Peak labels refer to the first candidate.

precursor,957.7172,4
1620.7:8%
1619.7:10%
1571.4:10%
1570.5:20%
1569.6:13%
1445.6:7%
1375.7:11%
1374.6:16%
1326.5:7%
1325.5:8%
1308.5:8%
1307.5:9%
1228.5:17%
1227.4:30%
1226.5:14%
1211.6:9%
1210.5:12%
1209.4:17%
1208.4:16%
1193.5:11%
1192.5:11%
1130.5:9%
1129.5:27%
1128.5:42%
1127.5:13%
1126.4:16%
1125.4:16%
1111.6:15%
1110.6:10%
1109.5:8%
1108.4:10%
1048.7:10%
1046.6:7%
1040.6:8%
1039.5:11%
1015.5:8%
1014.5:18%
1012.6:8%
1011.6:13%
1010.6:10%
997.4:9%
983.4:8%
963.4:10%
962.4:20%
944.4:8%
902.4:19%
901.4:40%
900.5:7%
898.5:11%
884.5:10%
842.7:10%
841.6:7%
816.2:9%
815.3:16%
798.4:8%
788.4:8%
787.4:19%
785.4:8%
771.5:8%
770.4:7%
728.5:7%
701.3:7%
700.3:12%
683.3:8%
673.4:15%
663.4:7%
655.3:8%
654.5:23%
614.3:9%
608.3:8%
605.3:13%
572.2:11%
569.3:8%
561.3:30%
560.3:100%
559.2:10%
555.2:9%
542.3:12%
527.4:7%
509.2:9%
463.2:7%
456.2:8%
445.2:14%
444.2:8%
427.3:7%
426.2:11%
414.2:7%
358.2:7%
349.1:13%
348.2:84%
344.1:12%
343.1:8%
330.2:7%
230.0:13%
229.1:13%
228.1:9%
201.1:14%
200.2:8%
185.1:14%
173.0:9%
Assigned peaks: 185.1: y1 +R(+10.01), 348.2: y2 +Y, 463.2: y3 +D, 560.3: y4 +P, 673.4: y5 +I, 787.4: y6 +N, 901.4: y7 +N, 1014.5: y8 +L, 1128.5: y9 +N, 1374.6: y11 +FV, 1445.6: y12 +A, 1619.7: y14 +SS, 444.2: b5, 572.2: b6 +Q, 700.3: b7 +Q, 815.3: b8 +D, 962.4: b9 +F, 1125.4: b10 +Y, 1226.5: b11 +T, 1325.5: b12 +V, 663.4: b12++, 1569.6: b14 +ED, 785.4: b14++, 1048.7: b19++, 330.2: y2-H2O, 445.2: y3-H2O, 542.3: y4-H2O, 770.4: y6-NH3, 426.2: b5-H2O, 555.2: b6-NH3, 798.4: b8-NH3, 944.4: b9-H2O, 1108.4: b10-NH3, 1208.4: b11-H2O, 1307.5: b12-H2O, 1039.5: b19-H2O++, 561.3: y4 13C, 788.4: y6 13C, 816.2: b8 13C, 902.4: y7 13C, 963.4: b9 13C, 1015.5: y8 13C, 1109.5: b10-NH3 13C, 1129.5: y9 13C, 1326.5: b12 13C, 1375.7: y11 13C, 1620.7: y14 13C
Putative IDs:
1. AGPSMQQDFYTVEDLATQLLSSAFVNLNNIPDYR(+10.01) - high, 99%
Formula: C163[13C]6H257N39[15N]4O56S
Calculated monoisotopic mass: 3826.8388 Da
Matched intensity: 58%
Taxon: Homo sapiens
Order not fixed by the main ion series: A1-M5, E13-D14, L15-L19, F24-V25

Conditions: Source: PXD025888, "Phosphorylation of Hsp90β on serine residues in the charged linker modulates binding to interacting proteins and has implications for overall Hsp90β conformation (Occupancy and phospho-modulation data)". Origin (species): Homo sapiens. Which instrument? Orbitrap Fusion. Fragments were measured at unit resolution, so match them within 0.5 m/z.